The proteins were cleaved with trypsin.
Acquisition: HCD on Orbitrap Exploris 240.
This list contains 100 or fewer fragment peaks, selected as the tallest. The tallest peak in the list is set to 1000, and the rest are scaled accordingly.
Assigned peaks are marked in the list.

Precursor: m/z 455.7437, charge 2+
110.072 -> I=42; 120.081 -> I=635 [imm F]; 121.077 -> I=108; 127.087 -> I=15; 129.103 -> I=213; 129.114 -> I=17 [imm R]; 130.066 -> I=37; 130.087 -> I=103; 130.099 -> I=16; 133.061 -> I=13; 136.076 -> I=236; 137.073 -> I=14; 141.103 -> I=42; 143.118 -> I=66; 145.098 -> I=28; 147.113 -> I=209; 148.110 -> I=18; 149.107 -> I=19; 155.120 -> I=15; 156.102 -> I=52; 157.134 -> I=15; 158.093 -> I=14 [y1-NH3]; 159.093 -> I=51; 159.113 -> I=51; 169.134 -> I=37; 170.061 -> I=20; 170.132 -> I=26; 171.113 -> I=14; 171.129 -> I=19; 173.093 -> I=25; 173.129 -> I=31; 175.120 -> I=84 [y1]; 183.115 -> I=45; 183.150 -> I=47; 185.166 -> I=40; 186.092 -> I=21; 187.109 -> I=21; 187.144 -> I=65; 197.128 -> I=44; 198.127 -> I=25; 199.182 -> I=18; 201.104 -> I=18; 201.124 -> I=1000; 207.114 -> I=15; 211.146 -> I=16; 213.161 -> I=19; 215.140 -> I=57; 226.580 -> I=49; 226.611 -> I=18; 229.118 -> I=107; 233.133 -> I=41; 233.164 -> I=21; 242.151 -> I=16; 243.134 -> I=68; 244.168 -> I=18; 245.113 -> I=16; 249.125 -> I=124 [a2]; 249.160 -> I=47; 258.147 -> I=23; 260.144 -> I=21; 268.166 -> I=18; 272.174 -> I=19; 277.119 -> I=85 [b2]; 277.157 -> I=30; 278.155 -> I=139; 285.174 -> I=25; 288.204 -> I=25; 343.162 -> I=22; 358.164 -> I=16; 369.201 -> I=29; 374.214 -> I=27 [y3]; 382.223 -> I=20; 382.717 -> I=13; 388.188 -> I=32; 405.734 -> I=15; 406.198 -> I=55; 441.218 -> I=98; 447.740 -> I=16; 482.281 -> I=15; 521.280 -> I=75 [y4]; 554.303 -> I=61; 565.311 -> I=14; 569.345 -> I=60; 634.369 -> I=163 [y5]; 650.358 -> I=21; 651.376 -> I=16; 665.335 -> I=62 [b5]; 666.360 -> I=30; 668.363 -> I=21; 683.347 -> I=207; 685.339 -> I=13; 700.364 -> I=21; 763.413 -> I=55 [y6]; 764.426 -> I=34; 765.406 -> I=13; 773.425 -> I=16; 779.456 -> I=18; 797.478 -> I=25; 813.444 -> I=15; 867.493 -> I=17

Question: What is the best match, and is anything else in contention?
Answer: FELFQAR (confidence 99%)

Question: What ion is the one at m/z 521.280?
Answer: The ion y4 accounts for m/z 521.280: the last 4 residues (FQAR), charge 1+.

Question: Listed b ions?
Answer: b2 and b5.

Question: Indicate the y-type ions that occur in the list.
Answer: y1, y3, y4, y5 and y6.

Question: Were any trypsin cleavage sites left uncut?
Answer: The peptide contains none.